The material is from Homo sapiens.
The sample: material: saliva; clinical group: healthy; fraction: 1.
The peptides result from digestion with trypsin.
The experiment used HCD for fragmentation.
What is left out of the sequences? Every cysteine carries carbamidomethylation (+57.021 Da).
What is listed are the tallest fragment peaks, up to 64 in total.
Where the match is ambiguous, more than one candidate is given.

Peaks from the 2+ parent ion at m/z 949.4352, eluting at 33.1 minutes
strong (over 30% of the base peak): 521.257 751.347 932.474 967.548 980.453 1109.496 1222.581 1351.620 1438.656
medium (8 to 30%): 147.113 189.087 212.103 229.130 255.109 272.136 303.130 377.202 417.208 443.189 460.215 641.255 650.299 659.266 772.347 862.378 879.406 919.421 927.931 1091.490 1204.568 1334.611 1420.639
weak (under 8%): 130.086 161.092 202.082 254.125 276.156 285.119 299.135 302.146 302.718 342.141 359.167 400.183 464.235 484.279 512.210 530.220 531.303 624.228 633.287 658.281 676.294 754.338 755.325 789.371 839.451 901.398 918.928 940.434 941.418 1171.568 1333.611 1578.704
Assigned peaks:
* 130.086 = y1-NH3
* 147.113 = y1
* 161.092 = a2
* 189.087 = b2
* 202.082 = internal-SN
* 272.136 = internal-NR[Deamidated]
* 276.156 = y2
* 285.119 = b3-H2O
* 303.130 = b3
* 359.167 = internal-SNR[Deamidated]
* 377.202 = y3
* 443.189 = b4-NH3
* 460.215 = b4
* 464.235 = y4
* 521.257 = y5
* 530.220 = b5-NH3
* 650.299 = y6
* 658.281 = b6-H2O
* 659.266 = b6-NH3
* 676.294 = b6
* 751.347 = y7
* 772.347 = b7-NH3
* 789.371 = b7
* 862.378 = y8-NH3
* 879.406 = y8
* 901.398 = b8-NH3
* 940.434 = parent-H2O++
* 980.453 = y9
* 1091.490 = y10-H2O
* 1109.496 = y10
* 1204.568 = y11-H2O
* 1222.581 = y11
* 1333.611 = y12-H2O
* 1334.611 = y12-H2O isotope
* 1351.620 = y12
* 1420.639 = y13-H2O
* 1438.656 = y13
* 1578.704 = y14-NH3
First choice: TSNR[Deamidated]SEIETQTEGSTEK
Est. probability: 0.99
Runners-up: n/a
Calculated monoisotopic mass: 1896.8549 Da; Error: +0.5 ppm; Order not fixed by the main ion series: T1-S2